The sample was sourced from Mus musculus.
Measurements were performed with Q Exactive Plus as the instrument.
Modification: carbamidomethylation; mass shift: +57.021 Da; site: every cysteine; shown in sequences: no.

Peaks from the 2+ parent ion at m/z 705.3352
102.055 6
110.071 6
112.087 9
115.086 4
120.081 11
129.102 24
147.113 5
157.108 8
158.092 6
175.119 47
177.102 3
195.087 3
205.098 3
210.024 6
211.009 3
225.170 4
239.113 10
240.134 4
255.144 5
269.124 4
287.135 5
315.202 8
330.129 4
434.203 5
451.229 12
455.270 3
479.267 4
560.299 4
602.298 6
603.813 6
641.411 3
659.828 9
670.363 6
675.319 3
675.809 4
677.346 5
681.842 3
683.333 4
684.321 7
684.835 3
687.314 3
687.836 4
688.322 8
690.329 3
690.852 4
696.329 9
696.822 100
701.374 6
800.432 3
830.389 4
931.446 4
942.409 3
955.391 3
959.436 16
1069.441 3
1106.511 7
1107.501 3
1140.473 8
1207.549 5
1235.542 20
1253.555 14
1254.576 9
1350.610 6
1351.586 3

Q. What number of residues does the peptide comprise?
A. Its length is 11 residues.

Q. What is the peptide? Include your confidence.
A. RLANSQCEFER (99%)

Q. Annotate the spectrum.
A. 696.822 (prec-NH3²⁺); 175.119 (y1); 1235.542 (b10); 959.436 (b8); 1253.555 (y10); 451.229 (y3); 120.081 (immonium F); 696.329 (prec-H2O²⁺); 1254.576 (y10+i); 112.087 (immonium R-NH3); 157.108 (y1-H2O); 1140.473 (y9); 1106.511 (b9); 670.363 (b6); 158.092 (y1-NH3); 102.055 (immonium E); 1207.549 (a10); 287.135 (y2-NH3); 434.203 (y3-NH3); 830.389 (b7); 931.446 (a8); 955.391 (y7); 455.270 (b4); 942.409 (b8-NH3); 1107.501 (b9+i); 1069.441 (y8)

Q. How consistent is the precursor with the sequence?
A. The error is +2.9 ppm relative to the theoretical m/z of 705.3331.

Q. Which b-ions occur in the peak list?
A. b4, b6, b7, b8, b9 and b10.

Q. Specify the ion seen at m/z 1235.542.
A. For m/z 1235.542, the assignment is b10: the first 10 residues (RLANSQCEFE), charge 1+.